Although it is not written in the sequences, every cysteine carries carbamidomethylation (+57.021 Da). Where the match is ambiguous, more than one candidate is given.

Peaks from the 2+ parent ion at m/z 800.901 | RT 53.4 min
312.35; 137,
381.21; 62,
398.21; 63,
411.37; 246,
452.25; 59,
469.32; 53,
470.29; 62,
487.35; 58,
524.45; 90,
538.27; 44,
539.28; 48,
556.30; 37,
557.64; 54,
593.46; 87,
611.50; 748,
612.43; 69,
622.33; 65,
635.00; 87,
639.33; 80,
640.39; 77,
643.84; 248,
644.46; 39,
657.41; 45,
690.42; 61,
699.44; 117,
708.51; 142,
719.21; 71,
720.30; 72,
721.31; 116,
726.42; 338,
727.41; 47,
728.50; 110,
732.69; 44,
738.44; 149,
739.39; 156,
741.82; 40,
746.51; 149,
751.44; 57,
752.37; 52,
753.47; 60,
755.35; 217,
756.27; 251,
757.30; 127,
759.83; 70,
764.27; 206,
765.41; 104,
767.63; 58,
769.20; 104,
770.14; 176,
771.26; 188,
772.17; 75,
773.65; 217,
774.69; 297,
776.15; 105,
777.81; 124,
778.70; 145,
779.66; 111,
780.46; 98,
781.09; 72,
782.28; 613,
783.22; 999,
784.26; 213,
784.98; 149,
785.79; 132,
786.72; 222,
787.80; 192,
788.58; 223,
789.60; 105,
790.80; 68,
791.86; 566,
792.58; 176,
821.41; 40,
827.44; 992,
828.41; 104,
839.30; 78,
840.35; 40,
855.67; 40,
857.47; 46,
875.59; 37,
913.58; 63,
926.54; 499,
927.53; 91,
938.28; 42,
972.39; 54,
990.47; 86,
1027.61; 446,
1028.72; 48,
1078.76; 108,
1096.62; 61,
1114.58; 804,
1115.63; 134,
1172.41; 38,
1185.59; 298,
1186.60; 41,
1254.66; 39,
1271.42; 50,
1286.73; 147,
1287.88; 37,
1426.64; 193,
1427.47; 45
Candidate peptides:
* ANETASTVTDSIVHR, 99%
Modifications: none
Monoisotopic mass: 1599.7853 Da
Intensity explained: 46%
Source protein: DNA repair/transcription protein MET18/MMS19 (MET18, P40469)
Location: 24-38
Residues the ladder does not order: A1-N2
Assignments:
- y2, 312.35
- b4-H2O, 398.21
- y3, 411.37
- b5-H2O, 469.32
- b5-NH3, 470.29
- b5, 487.35
- y4, 524.45
- b6-H2O, 556.30
- y11(2+) or y5-H2O, 593.46
- y5, 611.50
- y5 iso1, 612.43
- y12(2+), 643.84
- b7-H2O, 657.41
- y13(2+), 708.51
- y6, 726.42
- y6 iso1, 727.41
- p-H2O(2+), 791.86
- y7, 827.44
- y7 iso1, 828.41
- b9-H2O, 857.47
- y8, 926.54
- y8 iso1, 927.53
- b10-H2O, 972.39
- b10, 990.47
- y9, 1027.61
- y9 iso1, 1028.72
- y10-H2O, 1096.62
- y10, 1114.58
- y10 iso1, 1115.63
- y11, 1185.59
- y11 iso1, 1186.60
- y12, 1286.73
- y12 iso1, 1287.88
- b14, 1426.64
- b14 iso1, 1427.47

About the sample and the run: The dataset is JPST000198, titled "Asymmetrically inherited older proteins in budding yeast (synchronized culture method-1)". The specimen is from Saccharomyces cerevisiae. The study looks for older proteins that are asymmetrically kept by budding yeast mother cells during division. Cells were synchronized in G1 with alpha-factor mating pheromone, then grown through one cycle while newly made proteins were labelled with a stable isotope amino acid. Mother and daughter cells were then separated and analysed in three datasets, each split into fractions. Recorded for this sample: material: daughter cells; treatment: alpha-factor synchronization; time: one cell cycle after G1 release; fraction: fraction 9. The protease used was trypsin. Instrument | LTQ Orbitrap. Low-resolution MS/MS; allow 0.5 m/z on fragment masses.